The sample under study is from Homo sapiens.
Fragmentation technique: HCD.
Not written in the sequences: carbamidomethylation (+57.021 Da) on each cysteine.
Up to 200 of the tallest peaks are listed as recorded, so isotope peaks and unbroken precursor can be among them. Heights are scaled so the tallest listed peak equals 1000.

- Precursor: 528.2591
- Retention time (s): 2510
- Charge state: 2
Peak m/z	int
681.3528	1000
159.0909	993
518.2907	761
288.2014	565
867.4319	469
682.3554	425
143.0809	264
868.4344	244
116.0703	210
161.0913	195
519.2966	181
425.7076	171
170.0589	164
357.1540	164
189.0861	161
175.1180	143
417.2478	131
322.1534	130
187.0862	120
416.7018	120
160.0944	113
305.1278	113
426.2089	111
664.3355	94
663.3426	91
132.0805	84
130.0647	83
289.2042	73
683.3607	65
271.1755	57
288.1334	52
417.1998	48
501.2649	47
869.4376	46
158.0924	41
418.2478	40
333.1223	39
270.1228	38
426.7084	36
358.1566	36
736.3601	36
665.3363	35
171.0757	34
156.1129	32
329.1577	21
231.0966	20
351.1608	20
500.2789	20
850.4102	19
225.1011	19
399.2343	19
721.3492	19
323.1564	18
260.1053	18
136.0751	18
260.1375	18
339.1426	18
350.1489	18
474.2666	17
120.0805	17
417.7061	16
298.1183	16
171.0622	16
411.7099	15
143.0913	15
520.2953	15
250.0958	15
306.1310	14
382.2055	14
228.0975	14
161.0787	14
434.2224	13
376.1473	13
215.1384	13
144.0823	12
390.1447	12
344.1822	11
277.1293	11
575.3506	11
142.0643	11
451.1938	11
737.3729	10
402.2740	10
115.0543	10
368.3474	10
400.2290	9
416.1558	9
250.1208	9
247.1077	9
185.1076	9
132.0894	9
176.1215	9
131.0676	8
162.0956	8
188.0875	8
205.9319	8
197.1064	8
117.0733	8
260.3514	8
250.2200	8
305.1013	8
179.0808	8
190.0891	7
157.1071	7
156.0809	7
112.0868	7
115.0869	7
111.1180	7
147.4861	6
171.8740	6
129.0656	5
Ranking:
  STWYTELR	99%
Modifications: none; Formula: C48H70N12O15; Calculated mass: 1054.5084 Da; Precursor error: -4.5 ppm; Cleavages seen: 6 of 7; Stretches of unproven order: S1-T2
Labelled peaks: 112.0868: R-NH3 immonium, 136.0751: Y immonium, 157.1071: y_1-H2O, 158.0924: y_1-NH3, 159.0909: W immonium, 160.0944: W immonium+i, 161.0913: a_2, 162.0956: a_2+i, 171.0757: b_2-H2O, 175.1180: y_1, 176.1215: y_1+i, 189.0861: b_2, 190.0891: b_2+i, 231.0966: int(TE), 260.1375: int(TW-CO), 270.1228: int(TW-H2O), 271.1755: y_2-NH3, 288.1334: int(TW), 288.2014: y_2, 289.2042: y_2+i, 322.1534: int(WY-CO), 323.1564: int(WY-CO)+i, 344.1822: int(TEL), 350.1489: int(WY), 357.1540: b_3-H2O, 358.1566: b_3-H2O+i, 399.2343: y_3-H2O, 417.2478: y_3, 418.2478: y_3+i, 425.7076: y_6-NH3^2, 426.2089: y_6-NH3^2+i, 426.7084: y_6-NH3^2+2i, 434.2224: y_6^2, 451.1938: int(TWY), 500.2789: y_4-H2O, 501.2649: y_4-NH3, 518.2907: y_4, 519.2966: y_4+i, 520.2953: y_4+2i, 663.3426: y_5-H2O, 681.3528: y_5, 682.3554: y_5+i, 683.3607: y_5+2i, 850.4102: y_6-NH3, 867.4319: y_6, 868.4344: y_6+i, 869.4376: y_6+2i